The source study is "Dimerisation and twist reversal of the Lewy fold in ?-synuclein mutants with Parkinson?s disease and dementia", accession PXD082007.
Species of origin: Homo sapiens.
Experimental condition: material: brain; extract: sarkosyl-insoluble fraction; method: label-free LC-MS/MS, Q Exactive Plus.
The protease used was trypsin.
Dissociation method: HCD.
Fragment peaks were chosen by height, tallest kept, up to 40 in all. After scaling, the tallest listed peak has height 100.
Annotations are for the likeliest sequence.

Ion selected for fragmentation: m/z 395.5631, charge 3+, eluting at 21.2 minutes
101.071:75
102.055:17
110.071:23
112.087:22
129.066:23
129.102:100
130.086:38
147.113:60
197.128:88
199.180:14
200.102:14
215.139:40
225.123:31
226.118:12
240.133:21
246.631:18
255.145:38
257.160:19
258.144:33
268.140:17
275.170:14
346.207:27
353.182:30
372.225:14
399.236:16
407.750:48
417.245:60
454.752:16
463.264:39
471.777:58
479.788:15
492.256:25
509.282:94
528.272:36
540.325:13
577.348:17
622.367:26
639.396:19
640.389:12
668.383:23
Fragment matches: 101.071 [Imm-Q], 102.055 [a(1)], 112.087 [Imm-R-NH3], 129.102 [y(1)-H2O], 130.086 [y(1)-NH3], 147.113 [y(1)], 200.102 [internal QA], 215.139 [a(2)], 225.123 [b(2)-H2O], 255.145 [b(4)-H2O^2], 257.160 [y(2)-H2O], 258.144 [y(2)-NH3], 275.170 [y(2)], 346.207 [y(3)], 353.182 [b(3)-H2O], 399.236 [y(7)-NH3^2], 407.750 [y(7)^2], 417.245 [y(4)], 463.264 [y(8)-NH3^2], 471.777 [y(8)^2], 509.282 [b(4)-H2O], 528.272 [y(5)-NH3], 622.367 [b(5)-H2O]
Best match: ELQRLQAAQK
Confidence: firm, 99%
Modified residues: none | Theoretical neutral mass: 1183.6673 Da | Intensity explained: 71% | Bond coverage: 6 of 9 | Organism: Homo sapiens | Precursor neutral mass: 1183.667 Da | Stretches of unproven order: E1-L2, R4-Q6